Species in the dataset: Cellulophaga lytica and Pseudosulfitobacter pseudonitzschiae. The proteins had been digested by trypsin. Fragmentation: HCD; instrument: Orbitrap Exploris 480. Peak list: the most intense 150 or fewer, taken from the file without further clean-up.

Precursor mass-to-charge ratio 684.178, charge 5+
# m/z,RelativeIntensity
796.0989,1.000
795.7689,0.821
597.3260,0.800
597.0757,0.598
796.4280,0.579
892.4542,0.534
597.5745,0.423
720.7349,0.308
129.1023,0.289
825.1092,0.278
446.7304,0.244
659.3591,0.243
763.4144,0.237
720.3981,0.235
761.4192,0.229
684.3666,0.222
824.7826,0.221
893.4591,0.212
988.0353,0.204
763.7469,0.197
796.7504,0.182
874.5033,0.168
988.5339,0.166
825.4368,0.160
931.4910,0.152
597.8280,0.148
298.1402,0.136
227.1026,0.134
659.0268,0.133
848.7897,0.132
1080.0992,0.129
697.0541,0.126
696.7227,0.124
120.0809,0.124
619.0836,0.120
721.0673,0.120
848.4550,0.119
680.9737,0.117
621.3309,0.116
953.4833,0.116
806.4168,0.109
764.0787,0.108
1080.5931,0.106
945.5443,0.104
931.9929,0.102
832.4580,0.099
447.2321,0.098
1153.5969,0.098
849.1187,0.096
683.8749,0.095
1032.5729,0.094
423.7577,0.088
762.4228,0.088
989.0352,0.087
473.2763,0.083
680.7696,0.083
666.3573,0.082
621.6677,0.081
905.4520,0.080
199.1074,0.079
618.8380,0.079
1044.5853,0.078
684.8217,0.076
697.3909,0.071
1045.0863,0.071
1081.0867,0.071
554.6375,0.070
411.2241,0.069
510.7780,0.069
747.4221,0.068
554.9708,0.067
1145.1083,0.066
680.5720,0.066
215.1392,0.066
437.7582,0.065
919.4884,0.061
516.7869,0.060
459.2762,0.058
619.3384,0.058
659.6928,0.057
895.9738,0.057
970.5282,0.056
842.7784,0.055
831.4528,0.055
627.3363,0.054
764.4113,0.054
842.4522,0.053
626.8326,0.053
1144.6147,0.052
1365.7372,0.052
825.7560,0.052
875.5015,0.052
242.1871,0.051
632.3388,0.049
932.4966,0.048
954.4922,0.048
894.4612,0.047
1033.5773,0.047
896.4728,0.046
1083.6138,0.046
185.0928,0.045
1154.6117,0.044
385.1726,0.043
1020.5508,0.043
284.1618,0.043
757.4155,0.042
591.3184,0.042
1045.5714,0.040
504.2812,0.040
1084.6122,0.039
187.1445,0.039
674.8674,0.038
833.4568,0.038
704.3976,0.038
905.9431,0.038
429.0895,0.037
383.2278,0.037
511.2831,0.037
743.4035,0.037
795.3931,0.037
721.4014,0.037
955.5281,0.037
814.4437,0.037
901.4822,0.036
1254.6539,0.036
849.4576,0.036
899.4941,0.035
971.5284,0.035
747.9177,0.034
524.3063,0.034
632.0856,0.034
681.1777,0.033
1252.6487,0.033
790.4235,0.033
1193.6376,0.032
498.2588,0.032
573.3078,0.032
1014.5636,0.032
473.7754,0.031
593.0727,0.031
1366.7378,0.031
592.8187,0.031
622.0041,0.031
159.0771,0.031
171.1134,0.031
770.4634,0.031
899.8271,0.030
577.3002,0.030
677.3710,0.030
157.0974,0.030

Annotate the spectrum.
ion	m/z
y5	666.36
y6	795.39
y7	892.45
y7(2+)	446.73
y8	1020.55
y8(2+)	510.78
y14(2+)	831.45
y14(3+)	554.64
y15(2+)	895.97
y16(2+)	931.49
y16(3+)	621.33
y17(2+)	988.04
y17(3+)	659.03
y18(2+)	1044.59
y18(3+)	696.72
y19(2+)	1080.10
y19(3+)	720.40
y20(2+)	1144.61
y20(3+)	763.41
y21(3+)	795.77
y22(3+)	824.78
y23(3+)	848.46
b4	504.28
b5	591.32
b6	704.40
b7	761.42
b8	874.50
b8(2+)	437.76
b9	945.54
b9(2+)	473.28
b10	1032.57
b10(2+)	516.79
b5-H2O	573.31
b7-H2O	743.40
b10-H2O	1014.56
precursor-H2O(5+)	680.57
precursor-NH3(5+)	680.77
SP-CO internal	157.10
AS internal	159.08
IG internal	171.11
SP internal	185.09
TI-CO internal	187.14
PE-CO internal	199.11
TI internal	215.14
PE internal	227.10
KI internal	242.19
PEA internal	298.14
ASPE internal	385.17
PEAI internal	411.22
PEAIL internal	524.31
imm F	120.08
y7(2+) M+1	447.23
b9(2+) M+1	473.78
y8(2+) M+1	511.28
y14(3+) M+1	554.97
y16(3+) M+1	621.67
y16(3+) M+2	622.00
y17(3+) M+1	659.36
y17(3+) M+2	659.69
precursor-NH3(5+) M+1	680.97
precursor-NH3(5+) M+2	681.18
y18(3+) M+1	697.05
y18(3+) M+2	697.39
y19(3+) M+1	720.73
y19(3+) M+2	721.07
y19(3+) M+3	721.40
b7 M+1	762.42
y20(3+) M+1	763.75
y20(3+) M+2	764.08
y20(3+) M+3	764.41
y21(3+) M+1	796.10
y21(3+) M+2	796.43
y23(3+) M+1	848.79
y23(3+) M+2	849.12
y23(3+) M+3	849.46
b8 M+1	875.50
y7 M+1	893.46
y7 M+2	894.46
y15(2+) M+1	896.47
y16(2+) M+1	931.99
y16(2+) M+2	932.50
y17(2+) M+1	988.53
y17(2+) M+2	989.04
b10 M+1	1033.58
y18(2+) M+1	1045.09
y19(2+) M+1	1080.59
y19(2+) M+2	1081.09
y20(2+) M+1	1145.11

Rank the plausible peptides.
FDKISIGLASPEAILAESRGEVLKPETINYR [0.99]

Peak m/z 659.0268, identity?
For m/z 659.0268, the assignment is y17(3+): the last 17 residues (LAESRGEVLKPETINYR), charge 3+.

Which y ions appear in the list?
y5, y6, y7, y8, y14, y15, y16, y17, y18, y19, y20, y21, y22 and y23.

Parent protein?
DNA-directed RNA polymerase subunit beta' (rpoC, F0RA29, Cellulophaga lytica), residues 13 to 43.